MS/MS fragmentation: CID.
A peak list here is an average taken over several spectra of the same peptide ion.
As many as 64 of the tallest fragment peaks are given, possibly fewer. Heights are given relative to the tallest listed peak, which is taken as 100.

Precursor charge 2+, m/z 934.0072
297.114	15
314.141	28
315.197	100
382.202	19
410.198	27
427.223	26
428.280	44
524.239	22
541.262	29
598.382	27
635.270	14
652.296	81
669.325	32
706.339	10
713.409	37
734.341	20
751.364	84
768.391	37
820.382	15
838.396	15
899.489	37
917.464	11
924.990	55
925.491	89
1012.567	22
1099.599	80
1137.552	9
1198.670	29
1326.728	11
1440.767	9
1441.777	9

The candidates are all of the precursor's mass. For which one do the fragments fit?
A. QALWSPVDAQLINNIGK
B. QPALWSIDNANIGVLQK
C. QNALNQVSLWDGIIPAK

C fits best. Compare the matched b and y ions: 0 for A, 0 for B and 15 for C.

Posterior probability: 0.99
Marked peaks: y3 +PAK 315.197; y4 +I 428.280; y6 +GI 598.382; y7 +D 713.409; y8 +W 899.489; y9 +L 1012.567; y10 +S 1099.599; y11 +V 1198.670; y12 +Q 1326.728; y13 +N 1440.767; b3 +QNA 314.141; b4 +L 427.223; b5 +N 541.262; b6 +Q 669.325; b7 +V 768.391; b3-17 297.114; b4-17 410.198; b5-17 524.239; b6-17 652.296; b7-17 751.364; b8-17 838.396; b10-17 1137.552; precursor-18^2 924.990; precursor-17^2 925.491; y13 isotope 1441.777